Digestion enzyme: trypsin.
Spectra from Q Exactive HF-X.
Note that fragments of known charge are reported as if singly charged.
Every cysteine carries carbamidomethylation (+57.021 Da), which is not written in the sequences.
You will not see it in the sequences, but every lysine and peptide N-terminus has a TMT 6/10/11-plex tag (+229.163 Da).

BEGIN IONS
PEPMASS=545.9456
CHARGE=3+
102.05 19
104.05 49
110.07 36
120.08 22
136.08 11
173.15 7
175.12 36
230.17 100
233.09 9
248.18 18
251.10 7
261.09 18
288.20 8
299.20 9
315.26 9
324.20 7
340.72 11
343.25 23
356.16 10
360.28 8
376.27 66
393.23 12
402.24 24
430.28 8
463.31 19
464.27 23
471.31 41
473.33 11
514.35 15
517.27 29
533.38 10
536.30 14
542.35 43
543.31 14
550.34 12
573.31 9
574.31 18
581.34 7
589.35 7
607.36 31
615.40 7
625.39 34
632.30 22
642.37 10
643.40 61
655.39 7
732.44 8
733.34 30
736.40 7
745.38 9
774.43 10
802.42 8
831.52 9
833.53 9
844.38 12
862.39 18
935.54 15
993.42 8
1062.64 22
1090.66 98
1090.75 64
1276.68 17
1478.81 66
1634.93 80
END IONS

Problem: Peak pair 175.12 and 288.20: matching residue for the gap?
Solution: Here the gap is 113.08, a match for leucine or isoleucine (L/I) with its residue mass of 113.08.

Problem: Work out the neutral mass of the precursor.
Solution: 1634.815 Da, obtained as 3 × (m/z − 1.00728).

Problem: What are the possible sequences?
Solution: LQATMETDDNIR
Conf.: secure

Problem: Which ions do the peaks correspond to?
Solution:
102.05 → imm E
104.05 → imm M
175.12 → y1
230.17 → tag ion
288.20 → y2
315.26 → a1
343.25 → b1
402.24 → y3
471.31 → b2
514.35 → a3
517.27 → y4
542.35 → b3
615.40 → a4
625.39 → b4-H2O
632.30 → y5
643.40 → b4
733.34 → y6
774.43 → b5
844.38 → y7-H2O
862.39 → y7
993.42 → y8

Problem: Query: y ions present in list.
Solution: y1, y2, y3, y4, y5, y6, y7 and y8.

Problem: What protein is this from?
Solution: Lipopolysaccharide-responsive and beige-like anchor protein (LRBA, P50851), residues 2772 to 2783.

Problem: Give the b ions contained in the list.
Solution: b1, b2, b3, b4 and b5.